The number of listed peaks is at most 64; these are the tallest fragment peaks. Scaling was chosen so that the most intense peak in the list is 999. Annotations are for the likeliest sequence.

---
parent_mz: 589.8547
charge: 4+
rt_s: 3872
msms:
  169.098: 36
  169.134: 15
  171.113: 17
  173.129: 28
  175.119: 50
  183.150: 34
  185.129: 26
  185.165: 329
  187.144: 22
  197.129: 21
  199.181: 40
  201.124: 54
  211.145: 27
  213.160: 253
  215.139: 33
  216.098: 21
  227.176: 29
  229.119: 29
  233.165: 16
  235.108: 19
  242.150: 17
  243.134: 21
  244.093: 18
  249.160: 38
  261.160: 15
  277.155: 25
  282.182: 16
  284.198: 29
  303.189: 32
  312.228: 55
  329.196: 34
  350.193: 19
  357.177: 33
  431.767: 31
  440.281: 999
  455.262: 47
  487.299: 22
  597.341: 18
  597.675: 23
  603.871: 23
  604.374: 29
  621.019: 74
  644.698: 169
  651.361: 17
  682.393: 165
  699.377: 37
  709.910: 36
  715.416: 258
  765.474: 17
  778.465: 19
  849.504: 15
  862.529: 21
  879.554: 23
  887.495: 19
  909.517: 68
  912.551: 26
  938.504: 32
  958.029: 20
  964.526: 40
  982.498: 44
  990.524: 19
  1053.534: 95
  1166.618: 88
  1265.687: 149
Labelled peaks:
internal PA: 169.10
y1: 175.12
internal IA: 185.13
a2: 185.17
internal LL-28: 199.18
internal LD-28: 201.12
b2: 213.16
internal TN: 216.10
internal LL: 227.18
internal LD: 229.12
internal PAL: 282.18
internal VIA: 284.20
b3: 312.23
y3: 329.20
y8-17(2+): 431.77
y8(2+): 440.28
y16(3+): 597.34
y16(3+) isotope: 597.68
y11(2+): 603.87
y11(2+) isotope: 604.37
y17(3+): 621.02
y18(3+): 644.70
y19(3+): 682.39
y13(2+): 709.91
y20(3+): 715.42
y7-17: 765.47
y8-17: 862.53
y8: 879.55
y18-17(2+): 958.03
Sequences that fit: {"VIVIAATNRPDVLDPALLRPGR": "90%"}
Formula: C105H182N32O29 | Monoisotopic mass: 2355.3750 Da | Mass error: +6.2 ppm | Explained intensity: 71% | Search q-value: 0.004 | Observed mass: 2355.390 Da | Order taken from the database: V1-I2, T7-R9, P10-D11, V12-D14, P15-R19, P20-G21

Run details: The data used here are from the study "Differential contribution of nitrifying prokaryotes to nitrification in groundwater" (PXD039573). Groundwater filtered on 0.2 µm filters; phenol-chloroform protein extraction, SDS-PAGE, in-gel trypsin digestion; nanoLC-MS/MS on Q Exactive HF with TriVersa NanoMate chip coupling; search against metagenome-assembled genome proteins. Recorded for this sample: material: groundwater filter biomass (0.2 µm); setting: karstic carbonate rock aquifer groundwater; extract: phenol-chloroform protein extract, in-gel tryptic digest. Protease for the digest: trypsin. Acquired on Q Exactive HF with HCD.